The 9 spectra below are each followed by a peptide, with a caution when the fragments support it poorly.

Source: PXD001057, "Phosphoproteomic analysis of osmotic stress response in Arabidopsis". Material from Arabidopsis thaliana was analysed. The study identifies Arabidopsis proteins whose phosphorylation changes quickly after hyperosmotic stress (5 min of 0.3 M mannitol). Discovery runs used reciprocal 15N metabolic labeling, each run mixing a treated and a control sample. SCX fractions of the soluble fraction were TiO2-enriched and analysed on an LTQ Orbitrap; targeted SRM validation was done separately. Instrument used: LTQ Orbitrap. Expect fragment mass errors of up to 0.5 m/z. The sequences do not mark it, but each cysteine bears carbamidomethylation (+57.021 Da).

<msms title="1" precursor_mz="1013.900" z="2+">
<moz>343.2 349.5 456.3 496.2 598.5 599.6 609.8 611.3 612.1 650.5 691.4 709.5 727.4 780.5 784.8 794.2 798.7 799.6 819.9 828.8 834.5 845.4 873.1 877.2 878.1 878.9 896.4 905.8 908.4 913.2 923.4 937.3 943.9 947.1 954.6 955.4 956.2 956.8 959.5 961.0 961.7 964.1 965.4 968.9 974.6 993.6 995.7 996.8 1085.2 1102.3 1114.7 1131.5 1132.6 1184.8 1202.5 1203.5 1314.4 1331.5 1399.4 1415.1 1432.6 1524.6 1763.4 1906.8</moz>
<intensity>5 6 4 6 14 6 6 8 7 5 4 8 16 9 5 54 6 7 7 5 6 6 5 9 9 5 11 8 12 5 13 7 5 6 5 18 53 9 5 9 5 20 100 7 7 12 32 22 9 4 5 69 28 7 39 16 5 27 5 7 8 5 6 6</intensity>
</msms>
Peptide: GSES[+79.9663]PGTEAN[+0.9840]GNAYDFTTK
Reliability: very likely
Other candidates: GS[+79.9663]ESPGTEAN[+0.9840]GNAYDFTTK (long shot)
The peaks do not settle the modification site.
Interpreted peaks (best match): b_4-H3PO4 343.2; y_4 496.2; y_5 611.3; b_8-H3PO4 727.4; y_15²⁺ 794.2; y_7 845.4; y_16²⁺ 877.2; b_9 896.4; b_10-H3PO4 913.2; y_8 959.5; precursor-H3PO4²⁺ 965.4; y_10 1131.5; y_10 M+1 1132.6; y_11 1202.5; y_11 M+1 1203.5; y_12 1331.5; b_14-NH3 1399.4; y_13 1432.6

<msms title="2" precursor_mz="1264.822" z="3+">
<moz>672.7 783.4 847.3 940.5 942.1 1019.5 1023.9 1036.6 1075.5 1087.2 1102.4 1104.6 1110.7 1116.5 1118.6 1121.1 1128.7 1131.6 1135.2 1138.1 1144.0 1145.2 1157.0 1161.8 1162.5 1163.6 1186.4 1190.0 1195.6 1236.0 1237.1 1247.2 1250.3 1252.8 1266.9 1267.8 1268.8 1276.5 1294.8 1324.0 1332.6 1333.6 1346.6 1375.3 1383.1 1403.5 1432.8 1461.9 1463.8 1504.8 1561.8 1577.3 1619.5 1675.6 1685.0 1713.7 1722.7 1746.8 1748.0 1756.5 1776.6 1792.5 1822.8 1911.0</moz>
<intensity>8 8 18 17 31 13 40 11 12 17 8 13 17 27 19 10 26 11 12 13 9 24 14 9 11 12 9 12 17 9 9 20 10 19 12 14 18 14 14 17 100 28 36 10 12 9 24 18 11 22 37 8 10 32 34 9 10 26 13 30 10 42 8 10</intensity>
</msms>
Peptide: not identified

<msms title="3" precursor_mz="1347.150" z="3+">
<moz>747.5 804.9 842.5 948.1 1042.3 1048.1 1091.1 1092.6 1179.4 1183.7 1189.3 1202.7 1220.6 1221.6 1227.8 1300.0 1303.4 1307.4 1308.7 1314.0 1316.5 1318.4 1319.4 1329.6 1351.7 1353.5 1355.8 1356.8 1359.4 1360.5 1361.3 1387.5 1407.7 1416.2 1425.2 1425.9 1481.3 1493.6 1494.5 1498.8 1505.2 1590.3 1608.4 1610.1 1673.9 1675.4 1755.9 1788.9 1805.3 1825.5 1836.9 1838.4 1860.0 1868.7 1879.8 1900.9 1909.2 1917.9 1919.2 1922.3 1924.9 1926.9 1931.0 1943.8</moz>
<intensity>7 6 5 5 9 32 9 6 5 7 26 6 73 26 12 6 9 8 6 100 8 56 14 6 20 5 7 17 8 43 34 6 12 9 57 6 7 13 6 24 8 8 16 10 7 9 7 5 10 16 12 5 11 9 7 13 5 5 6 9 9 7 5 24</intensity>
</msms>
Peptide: unidentified

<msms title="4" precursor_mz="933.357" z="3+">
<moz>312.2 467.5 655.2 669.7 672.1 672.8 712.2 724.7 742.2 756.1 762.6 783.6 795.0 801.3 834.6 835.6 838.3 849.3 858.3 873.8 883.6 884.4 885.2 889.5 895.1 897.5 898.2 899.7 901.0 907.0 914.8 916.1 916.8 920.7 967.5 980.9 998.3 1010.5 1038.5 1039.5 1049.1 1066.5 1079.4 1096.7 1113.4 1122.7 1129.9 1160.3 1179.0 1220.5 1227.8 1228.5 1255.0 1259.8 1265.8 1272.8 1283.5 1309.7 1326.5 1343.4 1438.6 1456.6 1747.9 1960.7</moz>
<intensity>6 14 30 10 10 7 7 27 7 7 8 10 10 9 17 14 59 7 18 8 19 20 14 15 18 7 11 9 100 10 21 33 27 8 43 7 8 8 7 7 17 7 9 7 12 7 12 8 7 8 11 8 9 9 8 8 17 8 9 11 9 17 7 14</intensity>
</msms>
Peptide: no confident match

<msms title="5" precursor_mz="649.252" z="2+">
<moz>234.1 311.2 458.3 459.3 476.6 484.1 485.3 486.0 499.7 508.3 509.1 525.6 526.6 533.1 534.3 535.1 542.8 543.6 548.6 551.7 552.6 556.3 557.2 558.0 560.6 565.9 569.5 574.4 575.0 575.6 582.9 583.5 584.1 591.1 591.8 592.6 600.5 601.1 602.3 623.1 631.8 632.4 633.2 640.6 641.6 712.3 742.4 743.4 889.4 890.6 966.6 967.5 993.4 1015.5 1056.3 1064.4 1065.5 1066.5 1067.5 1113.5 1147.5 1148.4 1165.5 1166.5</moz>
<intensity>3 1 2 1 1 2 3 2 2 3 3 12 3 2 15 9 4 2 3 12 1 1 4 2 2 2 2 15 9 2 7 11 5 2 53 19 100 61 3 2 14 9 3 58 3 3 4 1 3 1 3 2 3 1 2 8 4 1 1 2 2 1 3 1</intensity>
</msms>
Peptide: ALGS[+79.9663]FRS[+79.9663]NATN[+0.9840]-[-0.9840]
Reliability: very likely
Interpreted peaks: y_2 234.1; b_4-H3PO4 311.2; b_5-H3PO4 458.3; y_9-H3PO4²⁺ 508.3; b_10-H3PO4²⁺ 534.3; y_9²⁺ 557.2; b_10-H2O²⁺ 574.4; b_10²⁺ 583.5; precursor-H3PO4²⁺ 600.5; precursor-H2O²⁺ 640.6; b_6 712.3; y_6 742.4; y_6 M+1 743.4; y_7 889.4; b_9-H3PO4 966.6; b_9-H3PO4 M+1 967.5; b_8 993.4; y_9-H3PO4 1015.5; b_9 1064.4; b_9 M+1 1065.5; b_10-H3PO4 1067.5; y_9 1113.5; b_10 1165.5; b_10 M+1 1166.5

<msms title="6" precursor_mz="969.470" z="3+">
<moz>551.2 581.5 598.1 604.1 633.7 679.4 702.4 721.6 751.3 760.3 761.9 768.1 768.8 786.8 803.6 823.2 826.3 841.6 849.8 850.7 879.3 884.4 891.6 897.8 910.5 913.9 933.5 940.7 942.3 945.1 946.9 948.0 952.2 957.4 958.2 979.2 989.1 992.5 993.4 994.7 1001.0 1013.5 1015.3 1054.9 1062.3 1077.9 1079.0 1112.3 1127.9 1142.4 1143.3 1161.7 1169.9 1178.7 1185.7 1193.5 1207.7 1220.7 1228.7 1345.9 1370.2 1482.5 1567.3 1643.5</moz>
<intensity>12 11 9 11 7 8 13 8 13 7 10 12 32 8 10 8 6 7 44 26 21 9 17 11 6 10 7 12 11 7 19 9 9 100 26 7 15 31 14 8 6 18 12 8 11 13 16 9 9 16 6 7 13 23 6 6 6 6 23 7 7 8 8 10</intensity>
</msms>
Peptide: unassigned

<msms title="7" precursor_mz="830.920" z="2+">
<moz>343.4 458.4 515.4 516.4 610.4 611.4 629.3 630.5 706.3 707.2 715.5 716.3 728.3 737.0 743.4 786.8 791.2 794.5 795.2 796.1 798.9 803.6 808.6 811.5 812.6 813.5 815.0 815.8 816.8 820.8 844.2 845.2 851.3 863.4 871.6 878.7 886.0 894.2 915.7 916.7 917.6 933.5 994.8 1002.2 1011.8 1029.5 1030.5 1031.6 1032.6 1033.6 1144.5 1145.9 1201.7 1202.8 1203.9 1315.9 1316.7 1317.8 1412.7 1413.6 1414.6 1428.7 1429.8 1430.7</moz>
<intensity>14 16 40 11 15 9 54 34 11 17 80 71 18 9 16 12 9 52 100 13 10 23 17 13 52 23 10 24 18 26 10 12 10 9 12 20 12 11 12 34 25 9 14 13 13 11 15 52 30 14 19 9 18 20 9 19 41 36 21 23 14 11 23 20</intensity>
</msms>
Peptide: no reliable match

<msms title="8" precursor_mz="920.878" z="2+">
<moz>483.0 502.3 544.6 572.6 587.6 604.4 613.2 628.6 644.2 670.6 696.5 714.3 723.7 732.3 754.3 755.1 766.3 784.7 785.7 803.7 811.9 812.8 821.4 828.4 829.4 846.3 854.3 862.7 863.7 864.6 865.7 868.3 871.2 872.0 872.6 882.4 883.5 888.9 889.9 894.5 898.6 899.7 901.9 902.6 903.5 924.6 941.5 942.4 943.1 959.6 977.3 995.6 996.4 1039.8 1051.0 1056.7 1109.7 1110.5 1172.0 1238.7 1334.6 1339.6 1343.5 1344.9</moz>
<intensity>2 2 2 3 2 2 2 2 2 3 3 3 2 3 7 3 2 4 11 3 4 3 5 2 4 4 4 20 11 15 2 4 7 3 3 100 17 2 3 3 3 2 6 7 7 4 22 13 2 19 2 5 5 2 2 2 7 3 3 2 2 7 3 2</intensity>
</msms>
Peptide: TVDGETENLPN[+0.9840]GDSS[+79.9663]PK
Reliability: likely
Other candidates: TVDGETENLPN[+0.9840]GDS[+79.9663]SPK (long shot)
The peaks do not settle the modification site.
Interpreted peaks (best match): b_5 502.3; y_5 613.2; b_7 732.3; y_7 785.7; b_8-H2O 828.4; b_8-NH3 829.4; y_8-H2O 864.6; y_8-H2O M+1 865.7; y_8 882.4; y_8 M+1 883.5; b_9-H2O 941.5; b_9-H2O M+1 942.4; b_9 959.6; y_9 995.6; b_10 1056.7; y_10 1109.7; y_10 M+1 1110.5; y_12 1339.6; b_13 1343.5

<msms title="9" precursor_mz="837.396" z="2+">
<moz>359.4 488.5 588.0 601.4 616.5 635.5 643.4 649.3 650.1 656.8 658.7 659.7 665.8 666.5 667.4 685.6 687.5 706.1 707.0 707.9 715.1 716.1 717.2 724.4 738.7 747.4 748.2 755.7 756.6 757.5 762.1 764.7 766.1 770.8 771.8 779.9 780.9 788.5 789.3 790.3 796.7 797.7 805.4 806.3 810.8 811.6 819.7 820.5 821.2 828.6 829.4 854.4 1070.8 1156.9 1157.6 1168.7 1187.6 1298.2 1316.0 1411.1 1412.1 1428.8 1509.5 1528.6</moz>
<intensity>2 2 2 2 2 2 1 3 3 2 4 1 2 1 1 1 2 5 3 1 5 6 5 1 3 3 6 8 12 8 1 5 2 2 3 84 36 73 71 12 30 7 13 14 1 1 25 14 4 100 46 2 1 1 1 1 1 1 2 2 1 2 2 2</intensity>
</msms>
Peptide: EIM[+15.9949]QSSKS[+79.9663]AQELVK
Reliability: very likely
Interpreted peaks: b_13-H2O²⁺ or b_13-NH3²⁺ 755.7; y_7-H3PO4 756.6; precursor-H3PO4²⁺ 788.5; precursor-H2O²⁺ 828.6; y_7 854.4